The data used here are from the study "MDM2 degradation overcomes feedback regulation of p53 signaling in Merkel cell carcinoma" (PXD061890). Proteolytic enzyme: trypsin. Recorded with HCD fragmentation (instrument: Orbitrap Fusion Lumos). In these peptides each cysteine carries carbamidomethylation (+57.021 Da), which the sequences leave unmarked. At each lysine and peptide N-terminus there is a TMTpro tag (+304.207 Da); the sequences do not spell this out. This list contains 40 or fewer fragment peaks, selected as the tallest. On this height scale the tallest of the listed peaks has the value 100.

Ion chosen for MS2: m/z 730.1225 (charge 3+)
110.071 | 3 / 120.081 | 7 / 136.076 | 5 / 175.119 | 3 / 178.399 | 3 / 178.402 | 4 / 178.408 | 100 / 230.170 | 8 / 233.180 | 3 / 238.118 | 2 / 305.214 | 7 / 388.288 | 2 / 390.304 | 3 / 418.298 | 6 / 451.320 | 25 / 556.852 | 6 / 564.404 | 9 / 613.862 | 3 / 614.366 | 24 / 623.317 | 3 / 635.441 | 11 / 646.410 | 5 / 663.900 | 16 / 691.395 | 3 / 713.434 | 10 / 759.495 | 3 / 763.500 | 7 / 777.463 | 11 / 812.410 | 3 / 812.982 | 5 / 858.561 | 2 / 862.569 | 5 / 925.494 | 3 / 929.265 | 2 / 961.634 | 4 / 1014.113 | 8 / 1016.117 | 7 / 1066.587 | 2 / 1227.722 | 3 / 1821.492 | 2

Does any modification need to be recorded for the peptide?
None.

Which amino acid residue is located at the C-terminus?
Lysine, K.

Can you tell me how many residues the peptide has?
11 residues long.

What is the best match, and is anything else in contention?
IKFDDVVQAIK
Reliability: firm, 99%

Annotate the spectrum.
451.320 = y(1)+; 564.404 = y(2)+; 635.441 = y(3)+; 763.500 = y(4)+; 862.569 = y(5)+; 961.634 = y(6)+; 418.298 = b(1)+; 556.852 = b(4)++; 1227.722 = b(5)+; 614.366 = b(5)++; 663.900 = b(6)++; 713.434 = b(7)++; 777.463 = b(8)++; 812.982 = b(9)++; 390.304 = a(1)+; 120.081 = F immonium; 305.214 = whole tag

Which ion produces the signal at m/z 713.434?
At m/z 713.434 the ion is b(7)++, which denotes the first 7 residues (IKFDDVV), charge 2+.

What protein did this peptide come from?
1-phosphatidylinositol 4,5-bisphosphate phosphodiesterase gamma-2 (PLCG2, P16885), residues 380 to 390.

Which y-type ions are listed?
y1, y2, y3, y4, y5 and y6.

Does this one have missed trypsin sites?
After K2; 1 in total.